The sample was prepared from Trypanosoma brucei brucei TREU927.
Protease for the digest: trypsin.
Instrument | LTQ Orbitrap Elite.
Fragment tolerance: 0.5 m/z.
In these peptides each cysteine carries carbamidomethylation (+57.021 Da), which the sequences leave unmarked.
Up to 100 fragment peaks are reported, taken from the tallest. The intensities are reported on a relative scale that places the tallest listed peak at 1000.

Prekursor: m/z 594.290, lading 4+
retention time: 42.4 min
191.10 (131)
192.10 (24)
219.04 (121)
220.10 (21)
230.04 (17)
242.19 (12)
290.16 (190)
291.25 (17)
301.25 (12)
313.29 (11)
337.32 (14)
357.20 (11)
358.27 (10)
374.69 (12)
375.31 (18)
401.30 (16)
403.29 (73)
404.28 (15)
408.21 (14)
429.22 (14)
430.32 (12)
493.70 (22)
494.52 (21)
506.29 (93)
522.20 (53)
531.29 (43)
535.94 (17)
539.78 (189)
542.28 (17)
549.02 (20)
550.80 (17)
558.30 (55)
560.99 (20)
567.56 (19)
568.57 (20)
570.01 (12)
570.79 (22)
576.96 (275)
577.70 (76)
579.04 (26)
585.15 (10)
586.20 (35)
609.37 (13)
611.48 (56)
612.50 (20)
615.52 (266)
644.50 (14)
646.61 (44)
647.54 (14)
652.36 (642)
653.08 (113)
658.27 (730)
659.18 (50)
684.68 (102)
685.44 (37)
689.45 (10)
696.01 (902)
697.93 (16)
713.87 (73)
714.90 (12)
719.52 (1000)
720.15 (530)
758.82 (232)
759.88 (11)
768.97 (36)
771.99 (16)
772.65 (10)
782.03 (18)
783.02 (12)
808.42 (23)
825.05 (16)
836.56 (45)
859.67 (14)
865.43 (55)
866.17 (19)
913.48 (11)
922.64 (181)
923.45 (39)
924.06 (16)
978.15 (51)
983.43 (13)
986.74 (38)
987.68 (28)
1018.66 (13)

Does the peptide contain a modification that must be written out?
No.

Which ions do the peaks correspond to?
- a2+, 191.10
- b2+, 219.04
- b3+, 290.16
- b4+, 403.29
- b4+ iso1, 404.28
- y12+++, 506.29
- b5+, 531.29
- y9++, 560.99
- y15+++ or b11++, 576.96
- y10++, 611.48
- y16+++, 615.52
- y17+++, 658.27
- y11++ or b19-H2O+++, 684.68
- y18+++, 696.01
- y19+++, 719.52
- y12++, 758.82
- y14++, 836.56
- y16++, 922.64
- y17++, 986.74

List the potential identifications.
1. AFALQDGGVFFTHPSHEQVMR [0.99]